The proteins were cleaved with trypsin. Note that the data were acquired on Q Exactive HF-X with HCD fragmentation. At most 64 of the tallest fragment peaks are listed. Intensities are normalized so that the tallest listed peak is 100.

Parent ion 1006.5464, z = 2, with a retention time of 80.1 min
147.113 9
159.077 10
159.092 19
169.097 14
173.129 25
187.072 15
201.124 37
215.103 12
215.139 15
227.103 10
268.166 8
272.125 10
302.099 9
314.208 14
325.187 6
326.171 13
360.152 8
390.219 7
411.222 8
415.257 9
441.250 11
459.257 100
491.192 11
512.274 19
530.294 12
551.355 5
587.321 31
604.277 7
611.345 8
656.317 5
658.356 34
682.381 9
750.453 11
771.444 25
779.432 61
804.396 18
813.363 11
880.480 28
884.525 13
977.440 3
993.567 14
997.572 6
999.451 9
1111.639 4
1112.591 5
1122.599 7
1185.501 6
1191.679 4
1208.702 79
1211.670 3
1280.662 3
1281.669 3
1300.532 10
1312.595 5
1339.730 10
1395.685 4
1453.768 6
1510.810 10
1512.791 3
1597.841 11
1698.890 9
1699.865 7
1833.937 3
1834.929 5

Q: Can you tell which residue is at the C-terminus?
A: K, that is, lysine.

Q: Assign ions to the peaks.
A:
147.11  y1+
459.26  y5+
530.29  y6+
587.32  y7+
658.36  y8+
771.44  y9+
884.53  y10+
1111.64  y12+
1208.70  y13+
1339.73  y14+
1453.77  y15+
1510.81  y16+
1597.84  y17+
1698.89  y18+
201.12  b2+
314.21  b3+
415.26  b4+
804.40  b8+
441.25  y5-H2O+
1191.68  y13-NH3+
656.32  b7-NH3+
173.13  a2+
159.08  int GT
169.10  int AP
215.14  int IT
325.19  int PNL
360.15  int TSGN
551.36  int PNLLL

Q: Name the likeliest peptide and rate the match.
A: SIITSGNMPNLLLAGAPGTGK
Posterior probability: 99%

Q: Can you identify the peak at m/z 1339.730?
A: The signal at m/z 1339.730 corresponds to y14+, namely the last 14 residues (MPNLLLAGAPGTGK), charge 1+.

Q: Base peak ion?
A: m/z 459.257 is due to y5+, that is, the last 5 residues (PGTGK), charge 1+.

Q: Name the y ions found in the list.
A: y1, y5, y6, y7, y8, y9, y10, y12, y13, y14, y15, y16, y17 and y18.

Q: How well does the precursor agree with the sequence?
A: The calculated m/z equals 1006.5459; accordingly, the error equals +0.5 ppm.